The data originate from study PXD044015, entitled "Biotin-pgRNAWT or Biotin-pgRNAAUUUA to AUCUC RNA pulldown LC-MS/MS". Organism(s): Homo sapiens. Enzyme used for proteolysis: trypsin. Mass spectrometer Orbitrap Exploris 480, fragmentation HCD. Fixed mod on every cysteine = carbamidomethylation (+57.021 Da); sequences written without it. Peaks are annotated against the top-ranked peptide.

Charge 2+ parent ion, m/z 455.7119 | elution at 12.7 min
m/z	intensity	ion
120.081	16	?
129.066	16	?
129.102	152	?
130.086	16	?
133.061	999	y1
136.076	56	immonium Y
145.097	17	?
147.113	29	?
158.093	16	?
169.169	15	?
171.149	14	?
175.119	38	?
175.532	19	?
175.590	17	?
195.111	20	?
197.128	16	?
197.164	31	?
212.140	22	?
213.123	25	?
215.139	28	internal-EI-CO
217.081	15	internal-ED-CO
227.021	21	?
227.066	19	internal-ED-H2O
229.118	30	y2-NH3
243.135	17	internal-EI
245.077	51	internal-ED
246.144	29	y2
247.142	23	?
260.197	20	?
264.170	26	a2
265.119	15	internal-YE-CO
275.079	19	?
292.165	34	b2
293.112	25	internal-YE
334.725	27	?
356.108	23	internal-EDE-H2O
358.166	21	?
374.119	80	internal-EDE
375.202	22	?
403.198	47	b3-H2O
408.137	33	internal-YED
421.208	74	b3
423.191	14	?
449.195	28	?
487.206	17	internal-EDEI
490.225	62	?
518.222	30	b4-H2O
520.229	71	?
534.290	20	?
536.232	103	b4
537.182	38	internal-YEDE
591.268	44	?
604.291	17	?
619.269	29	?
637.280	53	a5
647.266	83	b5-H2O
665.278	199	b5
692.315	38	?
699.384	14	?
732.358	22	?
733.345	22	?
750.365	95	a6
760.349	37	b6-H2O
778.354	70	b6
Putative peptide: KYEDEIN [fairly confident]
PTMs: none
Elemental formula: C39H59N9O16
Theoretical neutral mass: 909.4080 Da
Explained intensity: 70%
Cleavages seen: 5 of 6
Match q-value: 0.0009
Measured neutral mass: 909.409 Da